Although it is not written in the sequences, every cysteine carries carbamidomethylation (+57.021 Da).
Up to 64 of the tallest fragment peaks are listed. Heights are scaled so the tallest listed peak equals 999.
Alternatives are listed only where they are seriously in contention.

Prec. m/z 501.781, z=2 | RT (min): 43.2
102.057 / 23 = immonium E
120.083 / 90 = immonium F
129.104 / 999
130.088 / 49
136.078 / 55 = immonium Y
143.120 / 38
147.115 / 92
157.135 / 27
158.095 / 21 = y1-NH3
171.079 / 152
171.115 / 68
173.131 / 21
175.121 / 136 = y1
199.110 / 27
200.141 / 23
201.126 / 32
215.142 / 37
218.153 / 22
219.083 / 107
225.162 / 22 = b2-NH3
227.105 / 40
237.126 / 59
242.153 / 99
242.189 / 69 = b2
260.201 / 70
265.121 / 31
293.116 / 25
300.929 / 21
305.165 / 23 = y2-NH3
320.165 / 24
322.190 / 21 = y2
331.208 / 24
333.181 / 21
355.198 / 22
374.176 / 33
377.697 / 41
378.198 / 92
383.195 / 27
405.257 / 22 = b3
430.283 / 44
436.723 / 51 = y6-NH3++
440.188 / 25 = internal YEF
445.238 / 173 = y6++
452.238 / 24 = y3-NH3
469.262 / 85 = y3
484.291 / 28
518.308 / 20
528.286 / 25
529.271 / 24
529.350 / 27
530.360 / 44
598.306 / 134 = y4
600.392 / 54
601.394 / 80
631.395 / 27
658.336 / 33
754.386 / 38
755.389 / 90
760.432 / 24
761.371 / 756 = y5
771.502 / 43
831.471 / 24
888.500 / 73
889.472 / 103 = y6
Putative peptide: IKYEFFR
Estimated confidence: very strong, 99%
Calculated monoisotopic mass: 1001.5335 Da
Explained intensity: 38%
Bonds covered: 6 of 6

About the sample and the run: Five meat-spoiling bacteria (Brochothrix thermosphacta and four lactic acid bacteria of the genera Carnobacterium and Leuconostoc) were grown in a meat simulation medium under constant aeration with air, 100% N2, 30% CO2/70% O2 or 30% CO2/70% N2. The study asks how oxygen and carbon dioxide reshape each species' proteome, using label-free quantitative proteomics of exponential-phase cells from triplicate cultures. Recorded for this sample: material: bacterial cells; medium: meat simulation medium; time: exponential growth phase. Proteolysis: trypsin. Fragmentation: HCD; instrument: Q Exactive HF-X.